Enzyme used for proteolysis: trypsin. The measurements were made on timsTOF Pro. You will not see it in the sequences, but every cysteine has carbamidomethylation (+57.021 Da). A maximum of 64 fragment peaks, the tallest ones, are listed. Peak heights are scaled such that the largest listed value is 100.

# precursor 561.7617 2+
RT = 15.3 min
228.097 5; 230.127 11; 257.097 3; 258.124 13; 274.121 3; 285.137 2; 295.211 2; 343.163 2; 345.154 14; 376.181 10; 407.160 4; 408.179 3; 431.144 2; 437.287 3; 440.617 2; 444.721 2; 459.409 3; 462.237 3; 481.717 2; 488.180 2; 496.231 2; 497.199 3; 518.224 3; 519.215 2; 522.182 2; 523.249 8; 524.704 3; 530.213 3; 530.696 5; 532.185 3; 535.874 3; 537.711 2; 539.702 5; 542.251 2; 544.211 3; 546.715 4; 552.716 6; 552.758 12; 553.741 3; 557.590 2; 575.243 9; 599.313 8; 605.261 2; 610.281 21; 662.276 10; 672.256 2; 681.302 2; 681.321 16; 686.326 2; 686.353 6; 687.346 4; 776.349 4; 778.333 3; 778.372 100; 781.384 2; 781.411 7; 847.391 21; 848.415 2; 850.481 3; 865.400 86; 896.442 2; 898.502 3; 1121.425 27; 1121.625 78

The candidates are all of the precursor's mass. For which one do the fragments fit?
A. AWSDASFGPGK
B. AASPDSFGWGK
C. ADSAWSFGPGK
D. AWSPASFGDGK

AWSPASFGDGK, candidate D. The number of matched b and y ions is 4 for A, 0 for B, 0 for C and 8 for D.

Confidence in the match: firm
Assigned peaks:
230.127	a2+
258.124	b2+
343.163	internal SPAS
345.154	b3+
376.181	y4+
523.249	y5+
552.758	p-H2O++
575.243	internal PASFGD
610.281	y6+
681.321	y7+
778.372	y8+
847.391	y9-H2O+
865.400	y9+